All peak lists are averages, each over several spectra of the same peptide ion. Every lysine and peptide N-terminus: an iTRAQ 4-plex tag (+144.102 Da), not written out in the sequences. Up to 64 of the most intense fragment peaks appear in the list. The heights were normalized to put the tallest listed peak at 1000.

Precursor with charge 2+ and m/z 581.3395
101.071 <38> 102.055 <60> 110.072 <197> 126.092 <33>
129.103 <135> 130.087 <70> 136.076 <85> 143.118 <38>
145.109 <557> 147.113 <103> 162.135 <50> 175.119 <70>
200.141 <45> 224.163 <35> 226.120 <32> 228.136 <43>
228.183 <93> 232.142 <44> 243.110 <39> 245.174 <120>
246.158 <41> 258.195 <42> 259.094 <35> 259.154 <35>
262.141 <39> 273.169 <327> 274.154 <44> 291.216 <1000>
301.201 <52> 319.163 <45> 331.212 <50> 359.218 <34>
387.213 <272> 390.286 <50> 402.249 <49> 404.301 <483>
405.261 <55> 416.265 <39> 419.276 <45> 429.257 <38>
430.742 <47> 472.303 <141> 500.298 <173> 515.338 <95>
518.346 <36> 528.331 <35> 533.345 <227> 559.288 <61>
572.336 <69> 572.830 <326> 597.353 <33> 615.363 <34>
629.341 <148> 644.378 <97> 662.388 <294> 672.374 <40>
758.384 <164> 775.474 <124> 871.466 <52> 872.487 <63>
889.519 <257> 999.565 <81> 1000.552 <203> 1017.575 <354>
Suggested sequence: QNIEELK, probability 0.99
Monoisotopic mass: 1160.6645 Da
Intensity explained: 67%
From protein: P-type sodium-transporting ATPase4 (ATP4, A0A143ZZK9)
Location: 715-721
Stretches of unproven order: none
Marked peaks: [(291.216, "y1"), (404.301, "y2"), (533.345, "y3"), (662.388, "y4"), (775.474, "y5"), (889.519, "y6"), (273.169, "b1"), (387.213, "b2"), (500.298, "b3"), (629.341, "b4"), (758.384, "b5"), (871.466, "b6"), (515.338, "y3-H2O"), (644.378, "y4-H2O"), (872.487, "y6-NH3"), (245.174, "a1"), (359.218, "a2"), (472.303, "a3"), (572.336, "parent-H2O++"), (572.830, "parent-NH3++"), (200.141, "NI-CO internal"), (228.136, "NI internal"), (259.094, "EE internal"), (101.071, "immonium Q"), (102.055, "immonium E"), (145.109, "whole tag")]

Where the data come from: The material is from Plasmodium falciparum. The peptide ions were fragmented by HCD.